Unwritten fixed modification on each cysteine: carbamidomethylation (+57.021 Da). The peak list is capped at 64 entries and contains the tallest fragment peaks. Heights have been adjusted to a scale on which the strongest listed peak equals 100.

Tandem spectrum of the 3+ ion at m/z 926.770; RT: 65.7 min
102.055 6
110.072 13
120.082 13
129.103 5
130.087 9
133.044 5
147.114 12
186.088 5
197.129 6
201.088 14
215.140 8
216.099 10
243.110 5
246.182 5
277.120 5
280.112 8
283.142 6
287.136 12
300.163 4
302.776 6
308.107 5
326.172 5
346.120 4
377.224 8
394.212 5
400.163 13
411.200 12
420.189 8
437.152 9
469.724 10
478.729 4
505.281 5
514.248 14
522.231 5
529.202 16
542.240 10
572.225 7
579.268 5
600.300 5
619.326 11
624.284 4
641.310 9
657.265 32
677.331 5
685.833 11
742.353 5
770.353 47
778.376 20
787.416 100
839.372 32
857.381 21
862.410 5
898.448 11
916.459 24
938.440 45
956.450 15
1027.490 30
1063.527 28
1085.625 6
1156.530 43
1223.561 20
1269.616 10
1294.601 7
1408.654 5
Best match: (fo)-AYHEQLSVAEITNACFEPANQMVK, fairly high
Chemical formula: C120H184N32O40S2
Calculated monoisotopic mass: 2777.2789 Da
Backbone bonds with an ion: 20 of 23
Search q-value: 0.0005
Neutral mass: 2777.288 Da
Stretches of unproven order: A1-H3, P18-A19
Fragment ions: 102.06 (Imm-E) | 110.07 (Imm-H) | 120.08 (Imm-F) | 129.10 (y1-H2O) | 130.09 (y1-NH3) | 133.04 (Imm-C(cam)) | 147.11 (y1) | 186.09 (NA internal) | 197.13 (IT-H2O internal) | 201.09 (AE internal) | 215.14 (IT internal) | 216.10 (TN internal) | 243.11 (NQ internal) | 246.18 (y2) | 277.12 (FE internal) | 280.11 (CF-CO internal) | 283.14 (PAN internal) | 287.14 (TNA internal) | 308.11 (CF internal) | 346.12 (NAC internal) | 377.22 (y3) | 394.21 (y7(2+)) | 400.16 (b3) | 411.20 (PANQ internal) | 420.19 (b7-H2O(2+)) | 437.15 (CFE internal) | 469.72 (b8-H2O(2+)) | 478.73 (b8(2+)) | 505.28 (y4) | 514.25 (b9(2+)) | 529.20 (b4) | 542.24 (PANQM internal) | 619.33 (y5) | 641.31 (PANQMV internal) | 657.27 (b5) | 685.83 (b12(2+)) | 742.35 (a6) | 770.35 (b6) | 778.38 (b14(2+)) | 787.42 (y7) | 839.37 (b7-H2O) | 857.38 (b7) | 898.45 (y8-H2O) | 916.46 (y8) | 938.44 (b8-H2O) | 956.45 (b8) | 1027.49 (b9) | 1063.53 (y9) | 1156.53 (b10) | 1223.56 (y10) | 1269.62 (b11) | 1294.60 (y11)

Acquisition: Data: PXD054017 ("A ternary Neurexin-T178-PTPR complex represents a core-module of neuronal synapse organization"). Organisms in this study: Mus musculus and Rattus norvegicus. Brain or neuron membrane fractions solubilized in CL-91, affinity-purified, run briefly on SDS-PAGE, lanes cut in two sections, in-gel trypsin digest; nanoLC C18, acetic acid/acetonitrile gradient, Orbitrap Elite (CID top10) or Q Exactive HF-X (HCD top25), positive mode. The proteins had been digested by trypsin. Fragmentation | HCD.